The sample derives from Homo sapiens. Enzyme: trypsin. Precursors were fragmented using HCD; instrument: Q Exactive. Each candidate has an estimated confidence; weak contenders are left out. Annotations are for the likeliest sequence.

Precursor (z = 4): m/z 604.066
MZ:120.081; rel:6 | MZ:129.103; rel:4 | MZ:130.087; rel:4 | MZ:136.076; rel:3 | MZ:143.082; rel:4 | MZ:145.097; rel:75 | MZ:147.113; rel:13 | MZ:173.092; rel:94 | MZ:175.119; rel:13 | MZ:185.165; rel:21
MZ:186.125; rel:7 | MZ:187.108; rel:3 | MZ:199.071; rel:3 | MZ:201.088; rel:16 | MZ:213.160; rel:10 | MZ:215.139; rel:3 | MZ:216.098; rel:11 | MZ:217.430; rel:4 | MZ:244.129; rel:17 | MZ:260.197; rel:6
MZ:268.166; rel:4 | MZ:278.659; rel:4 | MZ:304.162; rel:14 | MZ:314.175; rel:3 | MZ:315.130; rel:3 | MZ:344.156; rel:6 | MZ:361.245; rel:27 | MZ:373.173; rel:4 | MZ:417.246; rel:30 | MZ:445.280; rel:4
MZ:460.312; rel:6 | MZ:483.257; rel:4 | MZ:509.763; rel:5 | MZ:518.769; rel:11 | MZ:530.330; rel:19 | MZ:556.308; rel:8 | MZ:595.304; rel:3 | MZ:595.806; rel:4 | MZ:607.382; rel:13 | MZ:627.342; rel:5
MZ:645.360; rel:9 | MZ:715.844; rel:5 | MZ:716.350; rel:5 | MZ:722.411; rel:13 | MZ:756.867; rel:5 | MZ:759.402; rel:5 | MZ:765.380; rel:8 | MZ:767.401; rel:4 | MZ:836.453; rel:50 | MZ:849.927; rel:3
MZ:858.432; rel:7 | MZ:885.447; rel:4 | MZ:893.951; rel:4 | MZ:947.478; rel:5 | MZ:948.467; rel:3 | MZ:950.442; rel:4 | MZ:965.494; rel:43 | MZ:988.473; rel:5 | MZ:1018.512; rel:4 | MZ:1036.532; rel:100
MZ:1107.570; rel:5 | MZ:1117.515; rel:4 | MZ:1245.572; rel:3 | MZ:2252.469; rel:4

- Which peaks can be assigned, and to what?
  y1 at 175.119, a2 at 185.165, b2 at 213.160, y2 at 304.162, y5-H2O^2+ at 314.175, int(QEG) at 315.130, int(SQQ) at 344.156, y3 at 417.246, y4 at 530.330, b5 at 556.308, b6 at 627.342, y5 at 645.360, y12^2+ at 715.844, y12^2+ isotope at 716.350, y13-NH3^2+ at 756.867, y6 at 759.402, y13^2+ at 765.380, b8-H2O at 767.401, y15-NH3^2+ at 849.927, y15^2+ at 858.432, y16-NH3^2+ at 885.447, y16^2+ at 893.951, y9 at 988.473, y10 at 1117.515, y11 at 1245.572

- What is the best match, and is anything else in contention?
  1. VLSQQAASVVK[+57.0215]QEGGDNDLIER (90%)

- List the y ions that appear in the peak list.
  y1, y2, y3, y4, y5, y6, y9, y10, y11, y12, y13, y15 and y16.

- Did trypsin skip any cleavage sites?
  No missed sites.